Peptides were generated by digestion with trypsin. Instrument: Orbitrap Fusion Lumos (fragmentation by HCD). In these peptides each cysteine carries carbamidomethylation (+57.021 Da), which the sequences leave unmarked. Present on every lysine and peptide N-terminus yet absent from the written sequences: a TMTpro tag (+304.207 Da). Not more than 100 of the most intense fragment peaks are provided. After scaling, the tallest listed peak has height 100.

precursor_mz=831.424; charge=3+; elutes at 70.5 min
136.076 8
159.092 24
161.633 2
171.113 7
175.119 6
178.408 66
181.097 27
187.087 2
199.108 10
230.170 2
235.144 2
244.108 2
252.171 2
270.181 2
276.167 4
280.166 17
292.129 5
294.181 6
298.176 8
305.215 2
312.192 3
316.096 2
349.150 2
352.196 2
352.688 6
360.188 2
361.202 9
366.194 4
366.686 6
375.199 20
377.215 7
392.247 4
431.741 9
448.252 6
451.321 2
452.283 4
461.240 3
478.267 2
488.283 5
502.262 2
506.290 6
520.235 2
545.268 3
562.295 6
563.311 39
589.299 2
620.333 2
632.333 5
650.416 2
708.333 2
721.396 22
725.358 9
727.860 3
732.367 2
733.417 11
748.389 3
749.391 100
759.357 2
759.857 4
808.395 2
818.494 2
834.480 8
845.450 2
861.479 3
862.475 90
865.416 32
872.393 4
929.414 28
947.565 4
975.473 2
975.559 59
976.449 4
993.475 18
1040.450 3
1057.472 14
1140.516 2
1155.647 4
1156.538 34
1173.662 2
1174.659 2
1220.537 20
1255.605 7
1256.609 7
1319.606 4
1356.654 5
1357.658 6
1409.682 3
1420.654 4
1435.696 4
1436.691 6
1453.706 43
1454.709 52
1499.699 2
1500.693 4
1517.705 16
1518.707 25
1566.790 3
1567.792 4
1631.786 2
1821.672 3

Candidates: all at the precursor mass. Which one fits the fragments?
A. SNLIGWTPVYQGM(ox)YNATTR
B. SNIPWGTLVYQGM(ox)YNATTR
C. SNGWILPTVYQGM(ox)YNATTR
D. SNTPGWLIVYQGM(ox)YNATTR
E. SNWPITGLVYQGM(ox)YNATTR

Chosen: C (SNGWILPTVYQGM(ox)YNATTR).

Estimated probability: 0.99
Assignments: immonium Y (136.076), immonium W (159.092), PT-CO internal (171.113), y1 (175.119), PT-H2O internal (181.097), PT internal (199.108), GW internal (244.108), y2 (276.167), PTV-H2O internal (280.166), YQ internal (292.129), LPT-H2O internal (294.181), PTV internal (298.176), intact tag (305.215), LPT internal (312.192), YQG internal (349.150), y3-NH3 (360.188), y3 (377.215), b1 (392.247), y4 (448.252), PTVY internal (461.240), b2-H2O (488.283), b2 (506.290), y9-H2O++ (520.235), y5-NH3 (545.268), y5 (562.295), b3 (563.311), PTVYQ internal (589.299), y6-NH3 (708.333), a4 (721.396), y6 (725.358), b4-NH3 (732.367), b4 (749.391), y13++ (759.357), y7-CH4SO (808.395), a5 (834.480), b5-NH3 (845.450), b5 (862.475), y8-CH4SO (865.416), y7 (872.393), y8 (929.414), a6 (947.565), b6 (975.559), y9-CH4SO (993.475), y9-NH3 (1040.450), y9 (1057.472), b8-H2O (1155.647), y10-CH4SO (1156.538), b8 (1173.662), b8 iso1 (1174.659), y10 (1220.537), y11-CH4SO (1255.605), y11-CH4SO iso1 (1256.609), y11 (1319.606), y12-CH4SO (1356.654), y12-CH4SO iso1 (1357.658), y12 (1420.654), y13-CH4SO (1453.706), y13-CH4SO iso1 (1454.709), y13-H2O (1499.699), y13-NH3 (1500.693), y13 (1517.705), y13 iso1 (1518.707), y14-CH4SO (1566.790), y14-CH4SO iso1 (1567.792)